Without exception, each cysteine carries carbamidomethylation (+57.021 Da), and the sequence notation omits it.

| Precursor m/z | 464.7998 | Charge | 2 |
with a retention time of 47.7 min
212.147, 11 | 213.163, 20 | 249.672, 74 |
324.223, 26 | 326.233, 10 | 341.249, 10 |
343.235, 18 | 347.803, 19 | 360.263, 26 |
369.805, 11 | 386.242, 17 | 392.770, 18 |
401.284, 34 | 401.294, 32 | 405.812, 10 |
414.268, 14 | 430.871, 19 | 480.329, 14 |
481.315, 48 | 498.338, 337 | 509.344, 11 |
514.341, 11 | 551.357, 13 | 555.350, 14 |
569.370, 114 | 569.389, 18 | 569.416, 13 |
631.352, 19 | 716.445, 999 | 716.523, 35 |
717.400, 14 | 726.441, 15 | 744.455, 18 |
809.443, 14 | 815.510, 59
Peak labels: y6+ at 716.445; y4+ at 498.338; y5+ at 569.370; y4++ at 249.672; y7+ at 815.510; y4-NH3+ at 481.315; y3+ at 401.284; b2+ at 213.163; y4-H2O+ at 480.329
Suggested sequence: LVFAPILR
Assignment confidence: 99%
Monoisotopic mass: 927.5906 Da | Mass error: -5.9 ppm | Matched intensity: 80% | Cleavages seen: 5 of 7 | Protein: Uracil phosphoribosyltransferase (upp, B8GYP3) | Protein positions: 72-79 | Order taken from the database: I6-R8

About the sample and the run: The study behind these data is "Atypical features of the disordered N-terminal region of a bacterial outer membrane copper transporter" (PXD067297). The sample was sourced from Caulobacter vibrioides NA1000. Recorded for this sample: strain: NA1000; medium: PYE. Protease for the digest: trypsin. Instrument: timsTOF Pro.